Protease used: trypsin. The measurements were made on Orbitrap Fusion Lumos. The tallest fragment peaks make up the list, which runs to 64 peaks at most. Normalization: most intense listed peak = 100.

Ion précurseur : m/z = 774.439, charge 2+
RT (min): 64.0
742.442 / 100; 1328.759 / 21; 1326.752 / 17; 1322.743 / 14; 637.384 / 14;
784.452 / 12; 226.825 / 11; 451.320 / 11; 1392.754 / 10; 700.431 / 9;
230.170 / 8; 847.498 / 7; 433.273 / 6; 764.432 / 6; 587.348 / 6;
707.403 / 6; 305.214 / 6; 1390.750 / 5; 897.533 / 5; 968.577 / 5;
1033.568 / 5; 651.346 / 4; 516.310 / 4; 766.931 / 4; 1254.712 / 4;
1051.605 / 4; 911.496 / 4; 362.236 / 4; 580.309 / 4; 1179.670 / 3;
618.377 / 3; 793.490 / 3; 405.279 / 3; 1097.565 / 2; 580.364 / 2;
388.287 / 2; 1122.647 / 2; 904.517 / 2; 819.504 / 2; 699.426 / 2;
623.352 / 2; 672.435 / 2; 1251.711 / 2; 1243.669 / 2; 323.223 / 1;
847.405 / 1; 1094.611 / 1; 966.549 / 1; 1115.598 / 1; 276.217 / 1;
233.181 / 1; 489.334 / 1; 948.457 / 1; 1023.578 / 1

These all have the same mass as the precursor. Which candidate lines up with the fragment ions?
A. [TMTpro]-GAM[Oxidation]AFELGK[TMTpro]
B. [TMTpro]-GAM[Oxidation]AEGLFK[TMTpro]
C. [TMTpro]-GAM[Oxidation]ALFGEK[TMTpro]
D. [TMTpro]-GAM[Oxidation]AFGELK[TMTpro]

Answer: C

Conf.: 99%
Interpreted peaks:
305.214  intact tag
362.236  b1
405.279  a2
433.273  b2
451.320  y1
516.310  b3-CH4SO
580.309  b3
580.364  y2
587.348  b4-CH4SO
623.352  a4
637.384  y3
651.346  b4
700.431  b5-CH4SO
742.442  precursor-CH4SO++
764.432  b5
784.452  y4
847.498  b6-CH4SO
897.533  y5
904.517  b7-CH4SO
911.496  b6
968.577  y6
1033.568  b8-CH4SO
1051.605  y7-CH4SO
1097.565  b8
1115.598  y7
1122.647  y8-CH4SO